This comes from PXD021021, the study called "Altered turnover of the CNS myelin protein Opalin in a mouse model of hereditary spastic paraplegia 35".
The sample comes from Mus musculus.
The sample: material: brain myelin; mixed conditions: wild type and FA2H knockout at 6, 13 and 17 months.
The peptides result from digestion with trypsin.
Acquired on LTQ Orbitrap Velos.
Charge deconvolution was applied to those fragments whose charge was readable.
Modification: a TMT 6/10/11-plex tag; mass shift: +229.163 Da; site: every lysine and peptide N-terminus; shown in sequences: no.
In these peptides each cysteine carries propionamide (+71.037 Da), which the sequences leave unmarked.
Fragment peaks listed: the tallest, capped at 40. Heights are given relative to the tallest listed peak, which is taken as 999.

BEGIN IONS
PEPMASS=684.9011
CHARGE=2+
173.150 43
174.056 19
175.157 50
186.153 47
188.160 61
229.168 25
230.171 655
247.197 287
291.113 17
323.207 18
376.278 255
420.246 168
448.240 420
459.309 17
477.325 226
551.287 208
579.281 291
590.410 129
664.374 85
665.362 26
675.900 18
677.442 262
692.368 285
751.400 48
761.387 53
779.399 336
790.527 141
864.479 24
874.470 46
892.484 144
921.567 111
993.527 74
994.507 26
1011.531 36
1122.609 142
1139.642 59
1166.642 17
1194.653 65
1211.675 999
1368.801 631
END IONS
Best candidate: W[Dioxidation]MLSLTK (probable)
Mods: dioxidation on W1; Elemental formula: C57[13C]8H107N11[15N]2O16S; Calculated monoisotopic mass: 1367.7889 Da; Precursor error: -0.9 ppm; Share of listed intensity explained: 70%; Bonds covered: 6 of 6; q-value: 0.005; Taxon: Mus musculus; Precursor neutral mass: 1367.788 Da
Explained peaks:
tag ion 230.171
y(1) 376.278
a(1) 420.246
b(1) 448.240
y(2) 477.325
a(2) 551.287
b(2) 579.281
y(3) 590.410
a(3) 664.374
p-H2O++ 675.900
y(4) 677.442
b(3) 692.368
a(4) 751.400
b(4)-H2O 761.387
b(4) 779.399
y(5) 790.527
b(5)-H2O 874.470
b(5) 892.484
y(6) 921.567
b(6) 993.527
p 1368.801